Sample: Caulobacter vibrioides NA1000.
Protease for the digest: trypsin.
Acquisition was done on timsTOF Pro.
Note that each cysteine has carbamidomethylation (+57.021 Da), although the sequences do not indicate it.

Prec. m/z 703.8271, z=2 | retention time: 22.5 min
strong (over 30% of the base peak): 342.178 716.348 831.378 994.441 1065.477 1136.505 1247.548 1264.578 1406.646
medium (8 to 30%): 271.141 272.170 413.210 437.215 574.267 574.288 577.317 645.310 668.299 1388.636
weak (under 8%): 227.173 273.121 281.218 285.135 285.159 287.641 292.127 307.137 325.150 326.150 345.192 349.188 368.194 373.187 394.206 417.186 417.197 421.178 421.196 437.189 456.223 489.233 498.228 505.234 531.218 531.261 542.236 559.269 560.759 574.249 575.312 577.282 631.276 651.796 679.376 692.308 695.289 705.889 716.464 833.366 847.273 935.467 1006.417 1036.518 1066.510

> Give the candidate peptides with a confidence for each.
AAQAAYDAAHFDR
Confidence: high, 99%

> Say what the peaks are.
271.141 [b3], 273.121 [y2-NH3], 285.135 [int HF], 325.150 [b4-NH3], 342.178 [b4], 413.210 [b5], 437.215 [y3], 574.267 [y4], 645.310 [y5], 668.299 [y12++], 716.348 [y6], 831.378 [y7], 833.366 [b9], 994.441 [y8], 1065.477 [y9], 1136.505 [y10], 1247.548 [y11-NH3], 1264.578 [y11], 1406.646 [precursor]

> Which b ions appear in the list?
b3, b4, b5 and b9.

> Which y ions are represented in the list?
y3, y4, y5, y6, y7, y8, y9, y10, y11 and y12.